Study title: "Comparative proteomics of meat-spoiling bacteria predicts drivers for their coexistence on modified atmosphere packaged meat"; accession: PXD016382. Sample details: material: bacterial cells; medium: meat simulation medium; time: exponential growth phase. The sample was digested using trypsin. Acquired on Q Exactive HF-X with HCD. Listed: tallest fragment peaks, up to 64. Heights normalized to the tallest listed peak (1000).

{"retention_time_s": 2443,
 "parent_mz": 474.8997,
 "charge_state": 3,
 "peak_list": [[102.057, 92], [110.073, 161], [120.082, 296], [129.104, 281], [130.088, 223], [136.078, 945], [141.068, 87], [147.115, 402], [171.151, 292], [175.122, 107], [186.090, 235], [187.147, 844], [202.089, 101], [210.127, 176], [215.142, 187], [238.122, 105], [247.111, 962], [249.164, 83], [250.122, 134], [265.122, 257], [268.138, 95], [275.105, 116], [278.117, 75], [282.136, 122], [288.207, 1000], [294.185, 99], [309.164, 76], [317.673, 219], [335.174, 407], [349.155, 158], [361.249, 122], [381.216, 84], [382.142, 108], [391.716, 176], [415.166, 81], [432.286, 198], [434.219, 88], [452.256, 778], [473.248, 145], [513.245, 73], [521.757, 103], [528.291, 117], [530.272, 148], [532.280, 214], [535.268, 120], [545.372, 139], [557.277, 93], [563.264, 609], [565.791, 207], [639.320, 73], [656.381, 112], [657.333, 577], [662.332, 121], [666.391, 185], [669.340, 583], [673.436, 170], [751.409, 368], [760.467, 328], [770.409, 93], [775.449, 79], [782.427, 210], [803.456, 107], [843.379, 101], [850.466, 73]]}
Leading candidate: EYANYLHEDLR
Assignment confidence: 0.99
Mods: none; Elemental formula: C63H91N17O21; Calculated monoisotopic mass: 1421.6575 Da; Precursor mass error: +13.8 ppm; Measured neutral mass: 1421.677 Da
Peak annotations:
102.06,a1
110.07,immonium H
136.08,immonium Y
175.12,y1
265.12,a2
275.11,b2-H2O
288.21,y2
335.17,y5(2+)
349.16,internal YAN
382.14,internal HED
391.72,y6(2+)
473.25,y7(2+)
521.76,y8-NH3(2+)
530.27,y8(2+)
532.28,y4
557.28,y9-NH3(2+)
565.79,y9(2+)
669.34,y5
782.43,y6